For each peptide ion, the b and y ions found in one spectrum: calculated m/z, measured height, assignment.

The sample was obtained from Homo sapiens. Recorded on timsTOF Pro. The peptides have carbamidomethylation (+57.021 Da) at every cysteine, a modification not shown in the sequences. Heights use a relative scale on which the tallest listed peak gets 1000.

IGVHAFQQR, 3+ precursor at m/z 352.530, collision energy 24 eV
```
(393.704 772) y6(2+)
(431.236 359) y3
(578.305 826) y4
(649.342 1000) y5
(786.401 283) y6
```

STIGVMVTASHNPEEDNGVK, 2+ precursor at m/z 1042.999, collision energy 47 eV
```
(359.193 438) b4
(417.246 843) y4
(458.261 281) b5
(532.273 1000) y5
(589.301 236) b6
(661.315 540) y6
(688.370 438) b7
(789.417 112) b8
(887.411 506) y8
(947.487 461) b10
(1084.546 697) b11
(1138.512 236) y10
(1198.589 382) b12
(1225.544 326) y11
(1295.641 292) b13
(1296.582 393) y12
```

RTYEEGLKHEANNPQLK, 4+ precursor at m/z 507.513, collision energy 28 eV
```
(243.158 462) y4(2+)
(258.156 54) b2
(260.197 457) y2
(340.156 118) b5(2+)
(368.667 285) b6(2+)
(421.219 403) b3
(485.308 634) y4
(525.770 462) y9(2+)
(550.262 1000) b4
(557.786 210) b9(2+)
(599.351 306) y5
(622.307 393) b10(2+)
(657.826 349) b11(2+)
(674.870 253) y12(2+)
(679.305 129) b5
(713.394 204) y6
(714.847 151) b12(2+)
(736.326 441) b6
(771.868 75) b13(2+)
(784.431 296) y7
(849.410 59) b7
(977.505 59) b8
(1050.533 220) y9
```

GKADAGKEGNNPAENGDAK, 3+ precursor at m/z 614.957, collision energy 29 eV
```
(218.150 480) y2
(257.161 280) b3
(372.188 624) b4
(390.198 432) y4
(401.190 872) y8(2+)
(443.225 384) b5
(464.728 96) b10(2+)
(500.246 328) b6
(504.241 184) y5
(521.749 520) b11(2+)
(605.794 576) b13(2+)
(628.341 216) b7
(633.284 896) y6
(670.315 448) b14(2+)
(700.824 416) y14(2+)
(704.321 160) y7
(736.342 656) y15(2+)
(757.384 160) b8
(793.856 792) y16(2+)
(801.374 856) y8
(813.361 96) b17(2+)
(814.405 80) b9
(829.374 1000) y17(2+)
(915.417 296) y9
(928.448 192) b10
(1042.491 408) b11
(1215.524 400) y12
```

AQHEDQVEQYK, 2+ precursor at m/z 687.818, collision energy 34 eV
```
(310.176 365) y2
(337.162 443) b3
(438.235 896) y3
(466.204 278) b4
(567.277 1000) y4
(581.231 687) b5
(666.346 409) y5
(709.290 104) b6
(794.404 365) y6
(808.358 270) b7
(909.431 356) y7
(937.401 409) b8
(1038.474 583) y8
(1065.460 174) b9
(1175.533 226) y9
```

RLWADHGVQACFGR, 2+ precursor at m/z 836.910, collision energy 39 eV
```
(642.336 81) b5
(779.395 533) b6
(836.416 771) b7
(837.404 1000) y7
(1031.484 481) y9
```

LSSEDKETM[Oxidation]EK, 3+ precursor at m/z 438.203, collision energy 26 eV
```
(391.192 60) y6(2+)
(417.198 259) b4
(423.191 241) y3
(448.705 205) y7(2+)
(513.226 151) y8(2+)
(524.238 313) y4
(556.742 440) y9(2+)
(600.258 1000) y10(2+)
(653.281 60) y5
(781.376 265) y6
(896.403 217) y7
(1025.446 217) y8
```

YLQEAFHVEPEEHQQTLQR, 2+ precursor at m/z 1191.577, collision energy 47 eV
```
(416.262 1000) y3
(605.293 338) b5
(752.361 605) b6
(889.420 338) b7
(988.489 141) b8
(1039.528 648) y8
(1117.531 591) b9
(1265.623 605) y10
(1394.666 366) y11
(1493.734 352) y12
```

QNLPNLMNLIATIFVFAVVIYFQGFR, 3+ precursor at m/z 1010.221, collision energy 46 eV
```
(243.109 250) b2
(322.187 78) y2
(356.193 203) b3
(379.209 547) y3
(507.267 1000) y4
(654.336 656) y5
(680.373 586) b6
(723.401 492) y12(2+)
(817.399 688) y6
(925.456 242) b8
(930.483 305) y7
(1029.552 727) y8
(1038.540 195) b9
(1128.620 406) y9
(1151.624 172) b10
(1199.657 203) y10
(1323.709 414) b12
(1346.726 266) y11
```

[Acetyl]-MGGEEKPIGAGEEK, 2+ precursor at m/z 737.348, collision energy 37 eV
```
(231.080 543) b2
(276.155 505) y2
(417.144 619) b4
(462.219 657) y4
(533.257 390) y5
(546.186 95) b5
(590.278 743) y6
(674.281 209) b6
(703.362 124) y7
(771.334 505) b7
(800.415 1000) y8
(884.418 229) b8
(928.510 486) y9
(1012.477 295) b10
(1057.552 229) y10
(1069.498 95) b11
(1198.541 95) b12
(1243.616 200) y12
(1327.583 657) b13
```

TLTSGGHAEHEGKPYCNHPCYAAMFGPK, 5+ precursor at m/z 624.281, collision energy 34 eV
```
(215.139 391) b2
(244.166 578) y2
(301.187 453) y3
(316.187 383) b3
(361.189 227) y7(2+)
(442.720 219) y8(2+)
(448.255 727) y4
(460.240 203) b5
(496.233 86) b10(2+)
(522.736 78) y9(2+)
(571.262 820) y10(2+)
(579.296 938) y5
(589.265 461) b12(2+)
(639.792 297) y11(2+)
(650.333 516) y6
(654.321 86) b7
(721.370 1000) y7
(776.828 383) y13(2+)
(858.360 78) y14(2+)
(884.433 617) y8
(906.886 227) y15(2+)
(970.934 453) y16(2+)
(991.459 195) b10
(999.445 406) y17(2+)
(1044.464 383) y9
(1063.966 469) y18(2+)
(1132.495 281) y19(2+)
(1141.517 586) y10
(1197.017 336) y20(2+)
```

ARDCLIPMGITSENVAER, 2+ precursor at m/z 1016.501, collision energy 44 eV
```
(228.146 653) b2
(343.172 1000) b3
(616.287 160) b5
(729.371 693) b6
(905.432 600) y8
(1018.516 626) y9
(1127.570 307) b10
(1228.618 147) b11
(1303.631 147) y12
```

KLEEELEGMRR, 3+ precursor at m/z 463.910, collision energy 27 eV
```
(242.186 55) b2
(260.145 55) y4(2+)
(324.666 145) y5(2+)
(331.220 100) y2
(371.229 172) b3
(381.208 190) y6(2+)
(445.729 287) y7(2+)
(462.261 155) y3
(464.735 112) b8(2+)
(500.271 107) b4
(510.251 409) y8(2+)
(519.282 279) y4
(530.255 95) b9(2+)
(574.772 1000) y9(2+)
(608.306 57) b10(2+)
(629.314 25) b5
(631.314 962) y10(2+)
(648.325 142) y5
(761.409 160) y6
(890.451 77) y7
(928.462 165) b8
```